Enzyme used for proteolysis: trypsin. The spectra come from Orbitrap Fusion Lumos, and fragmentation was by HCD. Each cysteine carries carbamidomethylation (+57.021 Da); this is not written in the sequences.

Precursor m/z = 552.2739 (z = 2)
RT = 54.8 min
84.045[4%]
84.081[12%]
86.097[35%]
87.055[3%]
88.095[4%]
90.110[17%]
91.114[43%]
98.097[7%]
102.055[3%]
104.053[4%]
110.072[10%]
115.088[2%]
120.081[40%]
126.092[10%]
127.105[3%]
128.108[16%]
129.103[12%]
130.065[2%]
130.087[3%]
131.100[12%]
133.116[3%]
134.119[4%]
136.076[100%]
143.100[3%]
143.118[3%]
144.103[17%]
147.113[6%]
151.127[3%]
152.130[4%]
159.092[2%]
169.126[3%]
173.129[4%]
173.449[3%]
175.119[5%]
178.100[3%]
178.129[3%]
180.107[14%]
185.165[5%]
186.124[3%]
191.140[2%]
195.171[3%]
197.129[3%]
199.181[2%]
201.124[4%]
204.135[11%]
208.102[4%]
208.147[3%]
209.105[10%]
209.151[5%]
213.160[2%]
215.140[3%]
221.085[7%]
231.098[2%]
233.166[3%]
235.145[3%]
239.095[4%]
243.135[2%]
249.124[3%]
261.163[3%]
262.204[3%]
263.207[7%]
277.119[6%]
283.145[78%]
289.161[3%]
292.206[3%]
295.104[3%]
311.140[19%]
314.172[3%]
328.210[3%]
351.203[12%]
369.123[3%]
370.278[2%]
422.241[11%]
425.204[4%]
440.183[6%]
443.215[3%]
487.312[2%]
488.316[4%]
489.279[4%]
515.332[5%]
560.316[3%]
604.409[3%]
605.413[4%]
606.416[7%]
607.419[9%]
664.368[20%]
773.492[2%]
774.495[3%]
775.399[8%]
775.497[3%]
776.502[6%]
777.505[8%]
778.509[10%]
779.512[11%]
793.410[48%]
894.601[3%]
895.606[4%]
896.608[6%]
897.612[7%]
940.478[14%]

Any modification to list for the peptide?
No reportable modification.

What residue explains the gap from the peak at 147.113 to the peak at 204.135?
The gap amounts to 57.022; the matching residue is glycine (G) at residue mass 57.021.

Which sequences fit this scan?
YFELEAFGK (confident, 99%)

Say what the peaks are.
147.113 (y1) | 204.135 (y2) | 351.203 (y3) | 422.241 (y4) | 664.368 (y6) | 793.410 (y7) | 940.478 (y8) | 311.140 (b2) | 440.183 (b3) | 129.103 (y1-H2O) | 130.087 (y1-NH3) | 186.124 (y2-H2O) | 775.399 (y7-H2O) | 283.145 (a2) | 215.140 (internal EL-CO) | 243.135 (internal EL) | 249.124 (internal FE-CO) | 277.119 (internal FE) | 314.172 (internal LEA) | 443.215 (internal ELEA) | 84.045 (Imm-E-H2O) | 84.081 (Imm-K-NH3) | 86.097 (Imm-L/I) | 102.055 (Imm-E) | 120.081 (Imm-F) | 136.076 (Imm-Y)

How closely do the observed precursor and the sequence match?
Computed m/z 552.2740, giving -0.2 ppm error.

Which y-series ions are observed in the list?
y1, y2, y3, y4, y6, y7 and y8.